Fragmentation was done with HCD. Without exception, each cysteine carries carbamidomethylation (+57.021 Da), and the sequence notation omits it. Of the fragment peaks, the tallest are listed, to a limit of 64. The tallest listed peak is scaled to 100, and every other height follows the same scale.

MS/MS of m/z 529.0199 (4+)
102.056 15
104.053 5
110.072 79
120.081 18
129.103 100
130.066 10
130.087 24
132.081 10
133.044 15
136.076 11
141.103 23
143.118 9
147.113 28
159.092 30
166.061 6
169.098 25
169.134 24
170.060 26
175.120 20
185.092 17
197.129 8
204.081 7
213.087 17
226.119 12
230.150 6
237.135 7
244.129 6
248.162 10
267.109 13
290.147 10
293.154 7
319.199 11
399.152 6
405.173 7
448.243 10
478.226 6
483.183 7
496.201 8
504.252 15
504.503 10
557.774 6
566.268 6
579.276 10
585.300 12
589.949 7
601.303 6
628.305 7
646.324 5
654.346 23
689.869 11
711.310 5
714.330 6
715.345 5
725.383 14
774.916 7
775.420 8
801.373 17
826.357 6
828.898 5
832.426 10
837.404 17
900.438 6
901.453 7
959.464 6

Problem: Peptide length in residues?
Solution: Residue count: 18.

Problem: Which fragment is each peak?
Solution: [(147.113, "y1+ +K"), (248.162, "y2+ +T"), (319.199, "y3+ +A"), (448.243, "y4+ +E"), (585.300, "y5+ +H"), (293.154, "y5++"), (714.330, "y6+ +E"), (801.373, "y7+ +S"), (900.438, "y8+ +V"), (566.268, "y10++ +CA"), (837.404, "y14++"), (901.453, "y15++ +K"), (601.303, "y15+++"), (504.252, "y17++++ +PD"), (197.129, "b2+ +VP"), (129.103, "y1-H2O+"), (130.087, "y1-NH3+"), (230.150, "y2-H2O+"), (828.898, "y14-NH3++"), (169.134, "a2+"), (483.183, "int. SEHE"), (102.056, "Imm-E"), (110.072, "Imm-H"), (133.044, "Imm-C(cam)"), (159.092, "Imm-W"), (504.503, "y17++++ isotope")]

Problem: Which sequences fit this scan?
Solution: VPDKTVRWCAVSEHEATK
Reliability: firm, 99%